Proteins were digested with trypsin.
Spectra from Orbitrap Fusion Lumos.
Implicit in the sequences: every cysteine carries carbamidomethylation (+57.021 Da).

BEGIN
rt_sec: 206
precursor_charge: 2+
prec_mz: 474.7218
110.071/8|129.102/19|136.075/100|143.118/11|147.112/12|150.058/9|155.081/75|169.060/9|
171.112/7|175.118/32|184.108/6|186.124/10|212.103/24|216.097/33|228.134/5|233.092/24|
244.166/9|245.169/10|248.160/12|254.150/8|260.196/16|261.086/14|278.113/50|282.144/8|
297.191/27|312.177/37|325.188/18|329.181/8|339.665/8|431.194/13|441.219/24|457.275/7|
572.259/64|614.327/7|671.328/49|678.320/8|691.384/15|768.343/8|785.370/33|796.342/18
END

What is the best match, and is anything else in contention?
YNVMEHR
Certainty: very strong, 99%
Other candidates: nothing close

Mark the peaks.
y(1) 175.118 | y(2) 312.177 | y(3) 441.219 | y(4) 572.259 | y(5) 671.328 | y(6) 785.370 | b(2) 278.113 | y(6)-NH3 768.343 | b(2)-NH3 261.086 | imm H 110.071 | imm Y 136.075